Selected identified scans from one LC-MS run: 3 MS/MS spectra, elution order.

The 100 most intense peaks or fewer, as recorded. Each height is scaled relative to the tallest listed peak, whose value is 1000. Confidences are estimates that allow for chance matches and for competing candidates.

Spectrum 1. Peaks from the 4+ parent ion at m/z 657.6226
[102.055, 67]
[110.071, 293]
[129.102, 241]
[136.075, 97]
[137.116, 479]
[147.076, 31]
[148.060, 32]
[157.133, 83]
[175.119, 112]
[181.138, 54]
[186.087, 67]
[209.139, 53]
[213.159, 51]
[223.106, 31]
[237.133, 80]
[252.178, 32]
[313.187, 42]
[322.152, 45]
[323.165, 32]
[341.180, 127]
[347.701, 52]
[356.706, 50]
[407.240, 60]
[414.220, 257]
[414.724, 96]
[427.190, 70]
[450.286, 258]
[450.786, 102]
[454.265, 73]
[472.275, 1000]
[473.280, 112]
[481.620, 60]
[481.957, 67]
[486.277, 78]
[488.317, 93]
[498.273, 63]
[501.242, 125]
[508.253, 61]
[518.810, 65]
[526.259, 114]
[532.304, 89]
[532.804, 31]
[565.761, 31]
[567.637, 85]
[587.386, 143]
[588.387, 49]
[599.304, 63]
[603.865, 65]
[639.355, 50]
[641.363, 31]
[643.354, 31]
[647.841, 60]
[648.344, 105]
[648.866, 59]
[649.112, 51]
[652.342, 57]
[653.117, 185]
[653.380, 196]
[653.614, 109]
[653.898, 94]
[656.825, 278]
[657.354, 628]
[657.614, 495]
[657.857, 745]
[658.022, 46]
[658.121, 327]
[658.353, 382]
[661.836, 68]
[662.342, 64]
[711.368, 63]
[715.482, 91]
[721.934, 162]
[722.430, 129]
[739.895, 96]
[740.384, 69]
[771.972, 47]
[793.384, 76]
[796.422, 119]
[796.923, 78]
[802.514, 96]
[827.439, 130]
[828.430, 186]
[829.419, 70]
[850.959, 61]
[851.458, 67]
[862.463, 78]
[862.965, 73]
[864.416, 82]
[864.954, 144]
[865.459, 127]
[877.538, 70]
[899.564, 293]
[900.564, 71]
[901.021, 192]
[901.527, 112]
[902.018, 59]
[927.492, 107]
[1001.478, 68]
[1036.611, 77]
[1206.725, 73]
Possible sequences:
* VQREKAN(deam)GTTVHVGIHPSKVVITR	99%
Labelled peaks: imm E = 102.055; imm H = 110.071; y1 = 175.119; internal-PSK = 313.187; internal-HPS = 322.152; b6-H2O^2 = 347.701; b6^2 = 356.706; internal-HVGI = 407.240; b7^2 = 414.220; b7^2 13C = 414.724; y8^2 = 450.286; y8^2 13C = 450.786; y13^3 = 481.620; y13^3 13C = 481.957; y4 = 488.317; y9^2 = 518.810; y5 = 587.386; y5 13C = 588.387; y11^2 = 603.865; y18^3 = 639.355; b5 = 641.363; precursor-H2O^4 = 653.117; b12^2 = 661.836; b12^2 13C = 662.342; b13^2 = 711.368; y6 = 715.482; y13^2 = 721.934; y13^2 13C = 722.430; b14^2 = 739.895; b15^2 = 796.422; b15^2 13C = 796.923; y7 = 802.514; b7 = 827.439; b16^2 = 864.954; b16^2 13C = 865.459; y8 = 899.564; y8 13C = 900.564; y17^2 = 901.021; y17^2 13C = 901.527; y9 = 1036.611; y11 = 1206.725

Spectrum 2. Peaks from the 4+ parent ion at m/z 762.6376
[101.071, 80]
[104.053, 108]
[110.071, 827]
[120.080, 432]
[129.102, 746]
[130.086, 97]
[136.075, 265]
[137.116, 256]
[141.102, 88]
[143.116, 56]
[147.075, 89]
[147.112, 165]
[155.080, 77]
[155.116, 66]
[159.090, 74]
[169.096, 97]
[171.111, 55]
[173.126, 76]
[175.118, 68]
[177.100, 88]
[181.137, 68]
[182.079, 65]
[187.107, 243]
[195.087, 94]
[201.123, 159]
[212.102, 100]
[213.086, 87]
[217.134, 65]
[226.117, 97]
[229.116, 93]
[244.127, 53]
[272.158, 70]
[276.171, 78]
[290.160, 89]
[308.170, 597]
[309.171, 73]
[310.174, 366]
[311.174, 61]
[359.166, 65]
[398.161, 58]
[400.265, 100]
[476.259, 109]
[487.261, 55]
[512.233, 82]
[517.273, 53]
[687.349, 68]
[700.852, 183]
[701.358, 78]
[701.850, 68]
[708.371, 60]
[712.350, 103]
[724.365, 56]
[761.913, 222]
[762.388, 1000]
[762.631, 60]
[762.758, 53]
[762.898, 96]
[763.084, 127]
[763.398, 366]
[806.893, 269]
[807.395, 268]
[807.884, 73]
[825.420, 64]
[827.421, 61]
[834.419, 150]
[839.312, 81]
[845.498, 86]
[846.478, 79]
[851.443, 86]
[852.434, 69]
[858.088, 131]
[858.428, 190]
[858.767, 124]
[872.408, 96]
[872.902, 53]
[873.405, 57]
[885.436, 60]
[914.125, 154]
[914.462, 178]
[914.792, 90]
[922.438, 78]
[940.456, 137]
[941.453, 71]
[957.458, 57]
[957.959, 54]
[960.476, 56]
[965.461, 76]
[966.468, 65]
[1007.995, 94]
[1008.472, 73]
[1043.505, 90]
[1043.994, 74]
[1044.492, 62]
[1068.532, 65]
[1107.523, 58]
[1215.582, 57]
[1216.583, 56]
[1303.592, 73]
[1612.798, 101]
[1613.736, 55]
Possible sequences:
* IGHPAPNFKATAVMPDGQFKDISLSDYK	99%
Labelled peaks: imm Q = 101.071; imm M = 104.053; imm H = 110.071; imm F = 120.080; y1-H2O = 129.102; y1-NH3 = 130.086; imm Y = 136.075; internal-PA-CO = 141.102; a2 = 143.116; y2-NH3^2 = 147.075; y1 = 147.112; internal-PA = 169.096; b2 = 171.111; internal-IS-CO = 173.126; internal-GH = 195.087; internal-IS = 201.123; internal-PN = 212.102; internal-PD = 213.086; internal-DI = 229.116; internal-KD = 244.127; internal-TAV = 272.158; internal-FK = 276.171; b3-H2O = 290.160; b3 = 308.170; b3 13C = 309.171; y2 = 310.174; y2 13C = 311.174; internal-PNF = 359.166; internal-PDGQ = 398.161; b5 = 476.259; internal-PNFK = 487.261; y4 = 512.233; b10^2 = 517.273; b7 = 687.349; y12^2 = 700.852; y12^2 13C = 701.358; y6 = 712.350; precursor^4 = 762.631; y14^2 = 806.893; y14^2 13C = 807.395; y7 = 825.420; b8 = 834.419; y23^3 = 858.088; y23^3 13C = 858.428; y23^3 13C2 = 858.767; y15^2 = 872.408; y25^3 = 914.125; y25^3 13C = 914.462; y25^3 13C2 = 914.792; y8-H2O = 922.438; y8 = 940.456; y8 13C = 941.453; y17^2 = 957.458; y17^2 13C = 957.959; y18^2 = 1007.995; y19^2 = 1043.505; y9 = 1068.532; y14 = 1612.798

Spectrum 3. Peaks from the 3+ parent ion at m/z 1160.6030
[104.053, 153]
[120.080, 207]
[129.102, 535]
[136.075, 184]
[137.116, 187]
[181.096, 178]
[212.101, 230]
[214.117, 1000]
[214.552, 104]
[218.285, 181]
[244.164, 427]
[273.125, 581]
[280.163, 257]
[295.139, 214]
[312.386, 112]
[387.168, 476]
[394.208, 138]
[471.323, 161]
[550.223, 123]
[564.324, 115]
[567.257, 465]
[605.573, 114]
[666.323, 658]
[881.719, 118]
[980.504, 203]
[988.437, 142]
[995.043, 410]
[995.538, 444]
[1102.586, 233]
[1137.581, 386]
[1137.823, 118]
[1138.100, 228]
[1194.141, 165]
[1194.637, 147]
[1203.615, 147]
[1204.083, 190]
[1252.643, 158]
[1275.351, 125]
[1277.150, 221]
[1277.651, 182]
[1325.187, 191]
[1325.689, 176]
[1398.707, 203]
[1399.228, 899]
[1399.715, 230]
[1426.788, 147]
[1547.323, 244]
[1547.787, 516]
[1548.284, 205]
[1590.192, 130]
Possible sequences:
* (ac)-MVNPTVFFDIAVDGEPLGRVSFELFADKVPK	90%
Labelled peaks: imm M = 104.053; imm F = 120.080; y1-H2O = 129.102; y2 = 244.164; b2 = 273.125; b3 = 387.168; internal-VFF = 394.208; y4 = 471.323; b5-H2O = 567.257; b6-H2O = 666.323; y18^2 = 995.043; y18^2 13C = 995.538; y21^2 = 1137.581; y22^2 = 1194.141; y22^2 13C = 1194.637; y24^2 = 1325.187; y24^2 13C = 1325.689; y25^2 = 1398.707; y28^2 = 1547.323

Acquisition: The sample was obtained from Homo sapiens. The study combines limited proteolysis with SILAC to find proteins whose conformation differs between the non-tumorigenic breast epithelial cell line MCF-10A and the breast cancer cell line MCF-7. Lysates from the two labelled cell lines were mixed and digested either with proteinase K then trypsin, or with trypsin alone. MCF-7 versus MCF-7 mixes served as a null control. The sample: material: cell lysate; method: SILAC, Q Exactive; silac pair: MCF-10A vs MCF-7. Cleaved with trypsin. Fragment ions were generated by HCD.